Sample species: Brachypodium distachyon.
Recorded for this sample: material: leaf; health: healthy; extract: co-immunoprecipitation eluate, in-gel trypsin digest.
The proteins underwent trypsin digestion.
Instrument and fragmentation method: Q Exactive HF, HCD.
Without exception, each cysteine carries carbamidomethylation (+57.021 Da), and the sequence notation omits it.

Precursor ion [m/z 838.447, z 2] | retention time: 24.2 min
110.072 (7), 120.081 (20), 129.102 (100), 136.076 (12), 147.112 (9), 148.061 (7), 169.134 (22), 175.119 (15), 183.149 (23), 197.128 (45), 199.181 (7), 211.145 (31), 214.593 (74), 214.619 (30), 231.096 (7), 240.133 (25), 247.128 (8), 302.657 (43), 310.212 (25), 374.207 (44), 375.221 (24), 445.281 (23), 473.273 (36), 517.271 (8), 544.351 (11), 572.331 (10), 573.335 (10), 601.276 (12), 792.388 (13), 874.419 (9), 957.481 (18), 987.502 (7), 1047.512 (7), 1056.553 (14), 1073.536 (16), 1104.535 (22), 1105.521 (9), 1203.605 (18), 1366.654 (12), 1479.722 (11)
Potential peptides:
#1 VPLYVGSVEEVEKVE (0.99)
Elemental formula: C76H122N16O26
Monoisotopic mass: 1674.8716 Da
Species: Brachypodium distachyon
Precursor neutral mass: 1674.879 Da
Specificity: one end was not made by the enzyme
Fragment ions:
110.072 7 none
120.081 20 none
129.102 100 none
136.076 12 Imm-Y
147.112 9 none
148.061 7 y1
169.134 22 a2
175.119 15 none
183.149 23 none
197.128 45 b2
199.181 7 none
211.145 31 none
214.593 74 none
214.619 30 none
231.096 7 none
240.133 25 none
247.128 8 y2
302.657 43 none
310.212 25 b3
374.207 44 internal PLY
375.221 24 y3
445.281 23 a4
473.273 36 b4
517.271 8 none
544.351 11 none
572.331 10 b5
573.335 10 none
601.276 12 none
792.388 13 none
874.419 9 none
957.481 18 none
987.502 7 none
1047.512 7 y9
1056.553 14 none
1073.536 16 b10
1104.535 22 y10
1105.521 9 none
1203.605 18 y11
1366.654 12 y12
1479.722 11 y13